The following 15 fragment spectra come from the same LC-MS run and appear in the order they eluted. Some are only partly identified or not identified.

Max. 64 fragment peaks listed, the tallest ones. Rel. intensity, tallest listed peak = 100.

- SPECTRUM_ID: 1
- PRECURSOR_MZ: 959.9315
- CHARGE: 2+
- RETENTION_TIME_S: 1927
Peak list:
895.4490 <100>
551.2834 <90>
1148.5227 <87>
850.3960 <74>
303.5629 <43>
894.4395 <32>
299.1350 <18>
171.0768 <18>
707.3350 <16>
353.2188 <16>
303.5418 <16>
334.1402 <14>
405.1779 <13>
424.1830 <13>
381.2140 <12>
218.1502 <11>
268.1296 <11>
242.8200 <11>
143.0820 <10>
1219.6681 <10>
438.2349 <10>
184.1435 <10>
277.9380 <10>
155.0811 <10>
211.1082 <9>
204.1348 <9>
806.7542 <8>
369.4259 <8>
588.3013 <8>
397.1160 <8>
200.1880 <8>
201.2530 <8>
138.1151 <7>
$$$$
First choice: GEM(+15.99)GPP(+15.99)GIP(+15.99)GQP(+15.99)GEP(+15.99)GYAK, 20% / GEMGP(+15.99)P(+15.99)GIP(+15.99)GQP(+15.99)GEP(+15.99)GYAK, 15%
These differ only in where the modification sits.
Ions assigned (best match):
218.1502 → y2
381.2140 → y3
438.2349 → y4
551.2834 → y5
850.3960 → y8
1148.5227 → y11
707.3350 → y14-H2O++
424.1830 → b5-CH4SO
143.0820 → internal P(+15.99)G-CO
155.0811 → internal GP
171.0768 → internal P(+15.99)G
211.1082 → internal PP(+15.99)
268.1296 → internal GPP(+15.99)
299.1350 → internal P(+15.99)GQ
334.1402 → internal P(+15.99)GY
405.1779 → internal P(+15.99)GYA

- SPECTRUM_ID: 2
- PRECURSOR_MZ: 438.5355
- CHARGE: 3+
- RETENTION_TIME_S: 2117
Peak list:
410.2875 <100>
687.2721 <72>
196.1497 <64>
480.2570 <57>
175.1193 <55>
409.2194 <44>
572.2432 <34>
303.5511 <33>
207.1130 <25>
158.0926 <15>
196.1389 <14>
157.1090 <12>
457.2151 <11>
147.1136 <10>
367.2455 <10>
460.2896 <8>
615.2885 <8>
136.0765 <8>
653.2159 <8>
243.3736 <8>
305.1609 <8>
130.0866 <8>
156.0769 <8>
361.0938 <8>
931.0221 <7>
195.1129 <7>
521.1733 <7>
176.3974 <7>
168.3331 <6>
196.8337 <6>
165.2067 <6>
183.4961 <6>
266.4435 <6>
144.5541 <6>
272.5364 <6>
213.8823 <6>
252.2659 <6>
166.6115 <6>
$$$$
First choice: (+57.02)-RENDDFASFR, 60% / RE(+57.02)NDDFASFR, 10%
These differ only in where the modification sits.
Ions assigned (best match):
175.1193 → y1
409.2194 → y3
480.2570 → y4
457.2151 → b3
572.2432 → b4
687.2721 → b5
157.1090 → y1-H2O
158.0926 → y1-NH3
305.1609 → y2-NH3

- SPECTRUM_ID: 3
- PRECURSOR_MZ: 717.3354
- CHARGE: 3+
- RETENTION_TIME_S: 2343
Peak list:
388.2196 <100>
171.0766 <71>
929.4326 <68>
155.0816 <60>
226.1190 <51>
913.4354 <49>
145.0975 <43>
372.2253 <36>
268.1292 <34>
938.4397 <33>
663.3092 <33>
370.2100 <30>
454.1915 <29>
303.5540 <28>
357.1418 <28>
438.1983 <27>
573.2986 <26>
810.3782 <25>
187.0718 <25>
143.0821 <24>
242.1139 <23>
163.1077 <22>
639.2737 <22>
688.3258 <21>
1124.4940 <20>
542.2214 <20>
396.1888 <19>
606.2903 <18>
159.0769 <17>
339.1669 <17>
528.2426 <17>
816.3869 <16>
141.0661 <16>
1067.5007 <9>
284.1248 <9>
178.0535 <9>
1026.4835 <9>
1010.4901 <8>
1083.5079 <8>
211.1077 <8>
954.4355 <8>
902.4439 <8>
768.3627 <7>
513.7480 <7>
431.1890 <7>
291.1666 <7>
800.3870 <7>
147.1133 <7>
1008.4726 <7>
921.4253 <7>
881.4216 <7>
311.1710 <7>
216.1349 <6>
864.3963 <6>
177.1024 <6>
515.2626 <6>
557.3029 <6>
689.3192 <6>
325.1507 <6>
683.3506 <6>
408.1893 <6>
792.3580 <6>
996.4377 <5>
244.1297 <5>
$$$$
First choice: GEP(+15.99)GPP(+15.99)GPAGFAGPP(+15.99)GADGQP(+15.99)GAK, 60%
Ions assigned:
147.1133 → y1
388.2196 → y4
573.2986 → y6
688.3258 → y7
816.3869 → y9
929.4326 → y10
1026.4835 → y11
513.7480 → y11++
1083.5079 → y12
187.0718 → b2
357.1418 → b4
454.1915 → b5
792.3580 → b9
996.4377 → b11
1124.4940 → b13
370.2100 → y4-H2O
1008.4726 → y11-H2O
159.0769 → a2
226.1190 → internal GPA
242.1139 → internal P(+15.99)GA
268.1292 → internal P(+15.99)GP
325.1507 → internal GPP(+15.99)G
339.1669 → internal P(+15.99)GPA
396.1888 → internal P(+15.99)GPAG
438.1983 → internal P(+15.99)GPP(+15.99)G
542.2214 → internal P(+15.99)GADGQ

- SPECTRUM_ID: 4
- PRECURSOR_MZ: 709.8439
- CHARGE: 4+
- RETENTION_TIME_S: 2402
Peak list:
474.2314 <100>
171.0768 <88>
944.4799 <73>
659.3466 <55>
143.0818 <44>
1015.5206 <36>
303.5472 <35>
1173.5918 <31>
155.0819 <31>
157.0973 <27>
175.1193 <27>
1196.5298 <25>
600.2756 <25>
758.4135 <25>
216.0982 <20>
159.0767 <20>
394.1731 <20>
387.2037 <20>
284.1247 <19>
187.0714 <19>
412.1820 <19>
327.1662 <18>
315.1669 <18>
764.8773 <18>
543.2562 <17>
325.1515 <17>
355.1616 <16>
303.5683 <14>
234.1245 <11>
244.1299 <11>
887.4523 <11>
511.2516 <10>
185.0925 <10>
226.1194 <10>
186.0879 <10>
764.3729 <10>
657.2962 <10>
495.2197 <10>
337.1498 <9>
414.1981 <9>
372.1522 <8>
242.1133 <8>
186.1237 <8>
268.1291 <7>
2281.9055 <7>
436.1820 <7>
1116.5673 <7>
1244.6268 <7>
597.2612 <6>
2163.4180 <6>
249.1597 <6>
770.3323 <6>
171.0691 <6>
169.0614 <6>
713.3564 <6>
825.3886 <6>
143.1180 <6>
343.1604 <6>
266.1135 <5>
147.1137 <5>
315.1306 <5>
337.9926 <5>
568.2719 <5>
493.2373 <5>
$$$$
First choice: GEQGPAGPP(+15.99)GFQGLP(+15.99)GP(+15.99)AGTAGEVGKP(+15.99)GER, 70%
Ions assigned:
175.1193 → y1
474.2314 → y4
659.3466 → y6
758.4135 → y7
887.4523 → y8
944.4799 → y9
1015.5206 → y10
1116.5673 → y11
1173.5918 → y12
1244.6268 → y13
764.3729 → y16++
187.0714 → b2
315.1306 → b3
372.1522 → b4
597.2612 → b7
1196.5298 → b13
169.0614 → b2-H2O
159.0767 → a2
143.0818 → internal P(+15.99)G-CO
155.0819 → internal GP
157.0973 → internal VG
171.0768 → internal P(+15.99)G
185.0925 → internal P(+15.99)A
186.0879 → internal QG
186.1237 → internal GK
226.1194 → internal GPA
242.1133 → internal GP(+15.99)A
268.1291 → internal GPP(+15.99)
284.1247 → internal P(+15.99)GP(+15.99)
325.1515 → internal GPP(+15.99)G
343.1604 → internal P(+15.99)AGT
355.1616 → internal P(+15.99)GP(+15.99)A
412.1820 → internal EQGP
414.1981 → internal P(+15.99)AGTA
493.2373 → internal PAGPP(+15.99)G
543.2562 → internal PP(+15.99)GFQ
600.2756 → internal PP(+15.99)GFQG
764.8773 → y16++ iso1

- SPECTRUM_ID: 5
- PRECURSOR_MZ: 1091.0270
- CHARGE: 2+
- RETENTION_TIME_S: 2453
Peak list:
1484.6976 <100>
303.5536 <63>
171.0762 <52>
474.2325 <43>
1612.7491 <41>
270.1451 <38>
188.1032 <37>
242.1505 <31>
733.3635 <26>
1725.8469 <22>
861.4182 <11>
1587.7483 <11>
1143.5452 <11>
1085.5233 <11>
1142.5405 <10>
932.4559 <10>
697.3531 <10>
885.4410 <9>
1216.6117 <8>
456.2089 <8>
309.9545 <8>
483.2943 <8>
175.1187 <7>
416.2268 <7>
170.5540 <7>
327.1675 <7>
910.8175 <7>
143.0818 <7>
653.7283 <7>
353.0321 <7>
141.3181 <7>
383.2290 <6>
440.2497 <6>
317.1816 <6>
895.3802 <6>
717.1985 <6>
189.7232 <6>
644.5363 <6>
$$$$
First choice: GEP(+15.99)GVLGAP(+15.99)GTAGP(+15.99)SGPSGLP(+15.99)GER, 35%
Ions assigned:
175.1187 → y1
474.2325 → y4
885.4410 → y9
1085.5233 → y11
1142.5405 → y12
1484.6976 → y16
1612.7491 → y18
1725.8469 → y19
456.2089 → b5
697.3531 → b8
932.4559 → y21-H2O++
143.0818 → internal P(+15.99)G-CO
171.0762 → internal P(+15.99)G
242.1505 → internal LGA
270.1451 → internal P(+15.99)GV
383.2290 → internal P(+15.99)GVL
440.2497 → internal P(+15.99)GVLG
1143.5452 → y12 iso1

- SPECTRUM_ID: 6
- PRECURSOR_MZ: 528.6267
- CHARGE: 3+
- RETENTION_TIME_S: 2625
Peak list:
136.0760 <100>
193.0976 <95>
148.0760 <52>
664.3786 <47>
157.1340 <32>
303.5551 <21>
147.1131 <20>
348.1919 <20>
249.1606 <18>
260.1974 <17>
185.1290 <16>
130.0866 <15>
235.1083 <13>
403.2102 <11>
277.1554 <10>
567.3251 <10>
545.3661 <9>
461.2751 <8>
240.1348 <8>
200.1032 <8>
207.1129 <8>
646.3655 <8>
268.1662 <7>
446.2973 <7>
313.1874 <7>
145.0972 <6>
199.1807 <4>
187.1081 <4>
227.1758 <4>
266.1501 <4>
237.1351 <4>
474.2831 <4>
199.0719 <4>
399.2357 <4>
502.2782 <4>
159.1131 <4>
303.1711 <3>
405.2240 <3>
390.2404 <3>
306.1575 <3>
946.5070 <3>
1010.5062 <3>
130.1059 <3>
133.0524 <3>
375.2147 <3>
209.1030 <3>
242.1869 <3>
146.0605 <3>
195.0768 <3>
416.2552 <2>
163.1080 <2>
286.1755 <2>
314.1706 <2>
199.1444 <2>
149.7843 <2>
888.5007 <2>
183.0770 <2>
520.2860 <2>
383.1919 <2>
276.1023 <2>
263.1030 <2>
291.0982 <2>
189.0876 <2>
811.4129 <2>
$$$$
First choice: LAYLLAQM(+15.99)PP(+15.99)AHVK, 45% / LAYLLAQM(+15.99)PPAH(+15.99)VK, 25%
These differ only in where the modification sits.
Ions assigned (best match):
147.1131 → y1
567.3251 → y5
664.3786 → y6
811.4129 → y7
1010.5062 → y9
185.1290 → b2
348.1919 → b3
461.2751 → b4
130.0866 → y1-NH3
946.5070 → y9-CH4SO
157.1340 → a2
313.1874 → internal LAQ
390.2404 → internal YLL
136.0760 → imm. Y

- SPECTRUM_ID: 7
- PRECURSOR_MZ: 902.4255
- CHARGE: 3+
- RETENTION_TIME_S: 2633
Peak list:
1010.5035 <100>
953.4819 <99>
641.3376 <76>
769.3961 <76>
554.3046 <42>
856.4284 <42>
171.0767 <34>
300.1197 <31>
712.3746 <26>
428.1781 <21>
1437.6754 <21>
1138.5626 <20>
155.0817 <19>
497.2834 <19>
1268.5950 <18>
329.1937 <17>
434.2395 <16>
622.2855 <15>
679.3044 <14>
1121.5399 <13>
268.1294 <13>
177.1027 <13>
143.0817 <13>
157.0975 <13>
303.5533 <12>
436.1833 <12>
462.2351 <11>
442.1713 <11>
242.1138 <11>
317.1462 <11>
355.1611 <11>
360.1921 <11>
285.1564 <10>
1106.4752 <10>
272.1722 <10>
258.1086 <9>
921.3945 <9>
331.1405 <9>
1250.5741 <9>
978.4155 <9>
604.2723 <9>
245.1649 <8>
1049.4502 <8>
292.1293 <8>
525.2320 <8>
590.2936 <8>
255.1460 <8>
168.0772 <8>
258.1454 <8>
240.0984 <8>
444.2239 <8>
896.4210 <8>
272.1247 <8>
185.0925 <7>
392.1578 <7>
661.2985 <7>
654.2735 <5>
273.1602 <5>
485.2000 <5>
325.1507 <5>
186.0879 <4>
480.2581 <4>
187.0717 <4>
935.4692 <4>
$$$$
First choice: GFSGLQGPP(+15.99)GPP(+15.99)GSP(+15.99)GEQGPSGASGPAGPR, 65%
Ions assigned:
272.1722 → y2
329.1937 → y3
497.2834 → y5
554.3046 → y6
641.3376 → y7
712.3746 → y8
769.3961 → y9
856.4284 → y10
953.4819 → y11
1010.5035 → y12
1138.5626 → y13
1437.6754 → y16
896.4210 → y20++
292.1293 → b3
462.2351 → b5
590.2936 → b6
1268.5950 → b14
255.1460 → y2-NH3
480.2581 → y5-NH3
935.4692 → y11-H2O
1121.5399 → y13-NH3
331.1405 → b4-H2O
444.2239 → b5-H2O
1250.5741 → b14-H2O
177.1027 → a2
434.2395 → a5
143.0817 → internal P(+15.99)G-CO
155.0817 → internal GP
157.0975 → internal PS-CO
171.0767 → internal P(+15.99)G
185.0925 → internal PS
186.0879 → internal QG
187.0717 → internal GE
240.0984 → internal EQ-H2O
242.1138 → internal GPS
258.1086 → internal EQ
258.1454 → internal SGL
268.1294 → internal GPP(+15.99)
300.1197 → internal P(+15.99)GE
325.1507 → internal GPP(+15.99)G
355.1611 → internal PP(+15.99)GS
428.1781 → internal P(+15.99)GEQ
485.2000 → internal P(+15.99)GEQG
525.2320 → internal P(+15.99)GPP(+15.99)GS

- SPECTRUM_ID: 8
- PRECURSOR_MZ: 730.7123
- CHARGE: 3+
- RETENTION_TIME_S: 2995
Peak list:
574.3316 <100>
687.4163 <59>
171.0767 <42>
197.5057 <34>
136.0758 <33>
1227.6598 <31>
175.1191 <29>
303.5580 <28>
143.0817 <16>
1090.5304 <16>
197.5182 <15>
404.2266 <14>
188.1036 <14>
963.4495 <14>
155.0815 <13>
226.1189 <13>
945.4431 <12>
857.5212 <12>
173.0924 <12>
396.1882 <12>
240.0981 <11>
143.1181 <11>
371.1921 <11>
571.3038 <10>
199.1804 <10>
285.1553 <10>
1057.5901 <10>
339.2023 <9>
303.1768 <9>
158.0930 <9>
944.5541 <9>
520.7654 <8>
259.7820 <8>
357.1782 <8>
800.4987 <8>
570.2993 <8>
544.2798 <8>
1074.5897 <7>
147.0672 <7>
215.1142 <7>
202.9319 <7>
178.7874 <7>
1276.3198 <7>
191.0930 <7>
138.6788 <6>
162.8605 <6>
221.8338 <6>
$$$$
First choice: GSP(+15.99)GPQGPP(+15.99)GVP(+15.99)GP(+15.99)SGLIGITGAR, 30%
Ions assigned:
175.1191 → y1
303.1768 → y3
404.2266 → y4
574.3316 → y6
687.4163 → y7
800.4987 → y8
857.5212 → y9
944.5541 → y10
1227.6598 → y13
963.4495 → b11
158.0930 → y1-NH3
240.0981 → b3-H2O
945.4431 → b11-H2O
143.0817 → internal P(+15.99)G-CO
155.0815 → internal GP
171.0767 → internal P(+15.99)G
226.1189 → internal PQ
371.1921 → internal P(+15.99)SGL
396.1882 → internal P(+15.99)GPQ

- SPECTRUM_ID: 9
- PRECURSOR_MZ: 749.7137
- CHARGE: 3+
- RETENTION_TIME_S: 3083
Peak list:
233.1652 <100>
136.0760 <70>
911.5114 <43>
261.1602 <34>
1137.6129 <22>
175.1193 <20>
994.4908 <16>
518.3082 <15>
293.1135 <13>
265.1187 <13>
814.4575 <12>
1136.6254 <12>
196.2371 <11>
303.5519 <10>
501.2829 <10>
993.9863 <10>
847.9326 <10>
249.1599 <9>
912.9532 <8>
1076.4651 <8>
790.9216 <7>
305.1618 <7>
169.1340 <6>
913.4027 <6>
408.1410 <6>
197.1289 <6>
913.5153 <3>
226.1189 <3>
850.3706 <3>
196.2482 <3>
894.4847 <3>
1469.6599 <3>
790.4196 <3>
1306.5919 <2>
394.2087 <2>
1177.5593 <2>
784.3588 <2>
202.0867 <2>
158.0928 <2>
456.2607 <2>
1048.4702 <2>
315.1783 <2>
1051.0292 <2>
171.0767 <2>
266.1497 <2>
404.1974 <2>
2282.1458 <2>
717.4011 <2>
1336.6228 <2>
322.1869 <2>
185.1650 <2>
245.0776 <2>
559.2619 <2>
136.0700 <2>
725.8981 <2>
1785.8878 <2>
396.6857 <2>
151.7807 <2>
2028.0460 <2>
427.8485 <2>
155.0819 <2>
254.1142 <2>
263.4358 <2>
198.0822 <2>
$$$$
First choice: FLYEDQ(+0.98)TGRPQPPAQPVFR, 95%
Theoretical neutral mass: 2246.1120 Da
Explained intensity: 76%
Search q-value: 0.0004
Species: Equus caballus
Ions assigned:
175.1193 → y1
322.1869 → y2
518.3082 → y4
717.4011 → y6
814.4575 → y7
911.5114 → y8
456.2607 → y8++
1136.6254 → y10
725.8981 → y13++
790.4196 → y14++
847.9326 → y15++
993.9863 → y17++
261.1602 → b2
1336.6228 → b11
158.0928 → y1-NH3
305.1618 → y2-NH3
501.2829 → y4-NH3
315.1783 → y5-NH3++
894.4847 → y8-NH3
233.1652 → a2
169.1340 → internal PV-CO
197.1289 → internal PV
226.1189 → internal PQ
245.0776 → internal ED
265.1187 → internal YE-CO
266.1497 → internal PPA
293.1135 → internal YE
394.2087 → internal QPPA
408.1410 → internal YED
136.0760 → imm. Y
994.4908 → y17++ iso1

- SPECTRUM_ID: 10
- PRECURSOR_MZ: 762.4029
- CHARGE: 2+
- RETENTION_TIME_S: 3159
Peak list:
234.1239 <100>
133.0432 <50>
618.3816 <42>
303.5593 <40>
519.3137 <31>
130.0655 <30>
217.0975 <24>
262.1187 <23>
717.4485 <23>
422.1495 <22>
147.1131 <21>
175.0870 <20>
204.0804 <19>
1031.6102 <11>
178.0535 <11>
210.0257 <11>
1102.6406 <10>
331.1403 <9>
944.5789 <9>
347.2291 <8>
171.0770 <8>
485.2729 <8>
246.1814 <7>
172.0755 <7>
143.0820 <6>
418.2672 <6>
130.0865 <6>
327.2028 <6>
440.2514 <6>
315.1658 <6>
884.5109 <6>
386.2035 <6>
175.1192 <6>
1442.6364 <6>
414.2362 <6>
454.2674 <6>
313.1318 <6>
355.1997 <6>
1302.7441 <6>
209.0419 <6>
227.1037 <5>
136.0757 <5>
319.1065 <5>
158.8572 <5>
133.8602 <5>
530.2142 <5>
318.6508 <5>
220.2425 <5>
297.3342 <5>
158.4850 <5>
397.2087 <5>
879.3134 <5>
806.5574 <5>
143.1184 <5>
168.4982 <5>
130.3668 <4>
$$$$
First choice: NFC(+57.02)ASNLVVTATVK, 99%
Theoretical neutral mass: 1522.7814 Da
Explained intensity: 56%
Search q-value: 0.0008
Species: Equus caballus
Ions assigned:
147.1131 → y1
246.1814 → y2
347.2291 → y3
418.2672 → y4
519.3137 → y5
618.3816 → y6
717.4485 → y7
944.5789 → y9
1031.6102 → y10
1102.6406 → y11
262.1187 → b2
422.1495 → b3
130.0865 → y1-NH3
234.1239 → a2
315.1658 → internal SNL
319.1065 → internal C(+57.02)AS
327.2028 → internal NLV
386.2035 → internal ASNL
414.2362 → internal SNLV
133.0432 → imm. C(cam)

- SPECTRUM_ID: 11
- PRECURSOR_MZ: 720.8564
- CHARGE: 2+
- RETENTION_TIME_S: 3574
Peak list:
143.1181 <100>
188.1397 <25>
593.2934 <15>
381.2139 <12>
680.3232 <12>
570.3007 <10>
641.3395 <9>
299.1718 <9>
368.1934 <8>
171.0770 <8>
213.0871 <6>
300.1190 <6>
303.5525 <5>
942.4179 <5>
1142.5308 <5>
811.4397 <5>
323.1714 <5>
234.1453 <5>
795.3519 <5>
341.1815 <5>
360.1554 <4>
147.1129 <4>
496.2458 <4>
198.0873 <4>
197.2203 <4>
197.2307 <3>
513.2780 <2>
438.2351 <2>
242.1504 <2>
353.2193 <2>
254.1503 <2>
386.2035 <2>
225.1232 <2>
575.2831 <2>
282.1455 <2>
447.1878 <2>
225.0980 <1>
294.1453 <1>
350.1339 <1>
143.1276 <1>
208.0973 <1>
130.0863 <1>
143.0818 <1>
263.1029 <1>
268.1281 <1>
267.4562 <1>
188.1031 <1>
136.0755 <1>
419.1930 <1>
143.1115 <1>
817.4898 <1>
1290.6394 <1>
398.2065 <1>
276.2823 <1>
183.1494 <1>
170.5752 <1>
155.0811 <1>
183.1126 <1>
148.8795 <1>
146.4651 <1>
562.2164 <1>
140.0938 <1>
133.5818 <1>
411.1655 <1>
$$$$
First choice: (+57.02)-LQSLFDSPDFSK, 75%
Ions assigned:
147.1129 → y1
234.1453 → y2
381.2139 → y3
496.2458 → y4
593.2934 → y5
680.3232 → y6
795.3519 → y7
942.4179 → y8
1142.5308 → y10
299.1718 → b2
386.2035 → b3
130.0863 → y1-NH3
575.2831 → y5-H2O
282.1455 → b2-NH3
368.1934 → b3-H2O
143.1181 → a1
213.0871 → internal PD
263.1029 → internal FD
300.1190 → internal DSP
350.1339 → internal FDS
360.1554 → internal PDF
447.1878 → internal FDSP

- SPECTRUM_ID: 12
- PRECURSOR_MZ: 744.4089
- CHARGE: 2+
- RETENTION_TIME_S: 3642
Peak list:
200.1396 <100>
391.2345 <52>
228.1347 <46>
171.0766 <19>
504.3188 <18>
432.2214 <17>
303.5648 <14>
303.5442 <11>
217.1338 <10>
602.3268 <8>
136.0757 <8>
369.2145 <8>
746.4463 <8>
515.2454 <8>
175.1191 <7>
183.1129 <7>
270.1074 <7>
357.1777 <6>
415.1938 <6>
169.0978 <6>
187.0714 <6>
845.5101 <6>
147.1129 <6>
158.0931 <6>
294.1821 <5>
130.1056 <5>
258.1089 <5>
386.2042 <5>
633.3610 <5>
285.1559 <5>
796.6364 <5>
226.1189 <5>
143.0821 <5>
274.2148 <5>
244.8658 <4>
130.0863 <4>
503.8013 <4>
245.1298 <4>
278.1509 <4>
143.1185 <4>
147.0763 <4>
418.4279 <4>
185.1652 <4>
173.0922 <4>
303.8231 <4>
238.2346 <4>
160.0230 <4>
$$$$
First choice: (+57.02)-VAEGTQVIELPFK, 70%
Ions assigned:
147.1129 → y1
294.1821 → y2
391.2345 → y3
504.3188 → y4
633.3610 → y5
746.4463 → y6
845.5101 → y7
228.1347 → b2
357.1777 → b3
515.2454 → b5
130.0863 → y1-NH3
200.1396 → a2
187.0714 → internal EG
217.1338 → internal PF-CO
245.1298 → internal PF
258.1089 → internal AEG
386.2042 → internal GTQV

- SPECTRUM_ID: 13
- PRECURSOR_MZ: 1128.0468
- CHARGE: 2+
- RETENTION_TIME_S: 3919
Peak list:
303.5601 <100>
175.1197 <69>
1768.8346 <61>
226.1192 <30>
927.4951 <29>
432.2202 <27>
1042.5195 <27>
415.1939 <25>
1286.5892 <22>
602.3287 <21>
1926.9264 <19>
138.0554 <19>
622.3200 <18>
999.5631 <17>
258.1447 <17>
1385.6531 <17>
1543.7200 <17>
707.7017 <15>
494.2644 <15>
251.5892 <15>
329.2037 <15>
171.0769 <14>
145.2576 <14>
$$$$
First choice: GGTLGTPQTGVEN(+0.98)DALYEYLR, 90%
Theoretical neutral mass: 2254.0754 Da
Explained intensity: 49%
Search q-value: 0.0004
Species: Equus caballus
Ions assigned:
175.1197 → y1
927.4951 → y7
1042.5195 → y8
1286.5892 → y10
1385.6531 → y11
1543.7200 → y13
1768.8346 → y15
1926.9264 → y17
226.1192 → internal PQ
258.1447 → internal TGV

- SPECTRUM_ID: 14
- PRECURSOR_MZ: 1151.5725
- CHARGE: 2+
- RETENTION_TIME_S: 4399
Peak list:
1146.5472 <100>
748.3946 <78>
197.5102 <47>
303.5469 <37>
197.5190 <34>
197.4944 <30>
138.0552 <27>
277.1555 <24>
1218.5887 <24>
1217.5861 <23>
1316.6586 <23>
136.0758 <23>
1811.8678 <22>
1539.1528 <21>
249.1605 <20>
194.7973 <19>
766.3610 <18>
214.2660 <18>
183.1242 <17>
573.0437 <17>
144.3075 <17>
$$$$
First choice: LYITTC(+57.02)SFVAPWN(+0.98)SLSSAQR, 90%
Theoretical neutral mass: 2301.1100 Da
Explained intensity: 53%
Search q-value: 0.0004
Species: Equus caballus
Ions assigned:
748.3946 → y7
1146.5472 → y10
1217.5861 → y11
1316.6586 → y12
1811.8678 → y16
277.1555 → b2
249.1605 → a2
136.0758 → imm. Y
1218.5887 → y11 iso1

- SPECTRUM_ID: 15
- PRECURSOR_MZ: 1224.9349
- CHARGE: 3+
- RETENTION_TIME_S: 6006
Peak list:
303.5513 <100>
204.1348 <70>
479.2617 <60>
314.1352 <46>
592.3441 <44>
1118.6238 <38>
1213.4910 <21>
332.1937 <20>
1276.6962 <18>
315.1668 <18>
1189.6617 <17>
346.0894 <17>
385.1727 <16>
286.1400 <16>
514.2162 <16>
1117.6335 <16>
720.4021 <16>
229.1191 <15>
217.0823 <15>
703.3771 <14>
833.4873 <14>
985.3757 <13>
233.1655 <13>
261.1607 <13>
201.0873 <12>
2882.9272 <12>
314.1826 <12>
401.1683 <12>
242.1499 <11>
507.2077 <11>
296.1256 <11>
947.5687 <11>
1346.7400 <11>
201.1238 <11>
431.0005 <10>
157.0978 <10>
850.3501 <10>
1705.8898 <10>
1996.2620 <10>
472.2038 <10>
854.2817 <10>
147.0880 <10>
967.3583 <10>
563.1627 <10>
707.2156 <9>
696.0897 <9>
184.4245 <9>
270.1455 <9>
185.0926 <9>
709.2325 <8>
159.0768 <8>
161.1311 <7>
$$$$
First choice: IFSEDDDYIDIIDAVSPTDAEASAGN(+0.98)ILQLFQGK selected as M+1, 70% / IFSEDDDYIDIIDAVSPTDAEASAGNILQLFQGK selected as M+2, 20%
A deamidated peptide is hard to tell from a heavier isotope of the unmodified one.
Species: Equus caballus
Ions assigned (best match):
204.1348 → y2
332.1937 → y3
479.2617 → y4
592.3441 → y5
720.4021 → y6
833.4873 → y7
1118.6238 → y10
1189.6617 → y11
1276.6962 → y12
261.1607 → b2
985.3757 → b8
1213.4910 → b10
314.1826 → y3-H2O
315.1668 → y3-NH3
703.3771 → y6-NH3
233.1655 → a2
157.0978 → internal SP-CO
159.0768 → internal AS
185.0926 → internal SP
201.0873 → internal AE
201.1238 → internal ID-CO
217.0823 → internal SE
229.1191 → internal ID
242.1499 → internal LQ
286.1400 → internal DAV
296.1256 → internal PTD-H2O
314.1352 → internal PTD
346.0894 → internal DDD
385.1727 → internal PTDA
401.1683 → internal SPTD
507.2077 → internal DDYI
514.2162 → internal PTDAE

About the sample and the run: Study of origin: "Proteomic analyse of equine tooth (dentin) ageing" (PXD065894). Organism of origin: Equus caballus. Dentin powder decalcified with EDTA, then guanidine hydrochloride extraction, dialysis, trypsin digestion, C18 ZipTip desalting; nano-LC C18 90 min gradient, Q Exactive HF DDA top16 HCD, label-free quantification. The proteins were cleaved with trypsin. Spectra were acquired on Q Exactive HF.